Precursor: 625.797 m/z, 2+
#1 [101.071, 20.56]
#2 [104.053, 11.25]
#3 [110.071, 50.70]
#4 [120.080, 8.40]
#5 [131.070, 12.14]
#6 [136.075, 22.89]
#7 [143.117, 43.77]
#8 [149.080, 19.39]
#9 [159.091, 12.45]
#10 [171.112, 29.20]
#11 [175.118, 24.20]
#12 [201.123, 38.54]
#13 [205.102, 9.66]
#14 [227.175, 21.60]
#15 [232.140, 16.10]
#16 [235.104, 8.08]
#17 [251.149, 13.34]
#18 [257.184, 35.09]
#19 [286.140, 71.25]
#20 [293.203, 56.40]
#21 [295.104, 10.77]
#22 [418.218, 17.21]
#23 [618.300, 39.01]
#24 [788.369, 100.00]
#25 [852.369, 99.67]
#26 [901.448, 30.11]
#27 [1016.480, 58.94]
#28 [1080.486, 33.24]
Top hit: VADISM[+15.9949]AEWGR, very high, 99%
PTMs: oxidation on M6 | Intensity explained: 68% | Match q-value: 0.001 | Residues whose order the peaks leave open: V1-A2, S5-M6, A7-E8
Explained peaks:
788.37: y7-CH4SO
852.37: y7
286.14: b3
1016.48: y9-CH4SO
143.12: a2
618.30: y5
201.12: int(IS)
1080.49: y9
901.45: y8-CH4SO
171.11: b2
175.12: y1
418.22: y3
232.14: y2
159.09: imm. W
104.05: imm. M

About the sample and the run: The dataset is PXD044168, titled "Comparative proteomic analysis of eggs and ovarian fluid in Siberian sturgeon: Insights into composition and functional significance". This one is from Acipenser baerii. Cleaved with trypsin. The mass spectrometer used for acquisition was Orbitrap Exploris 480.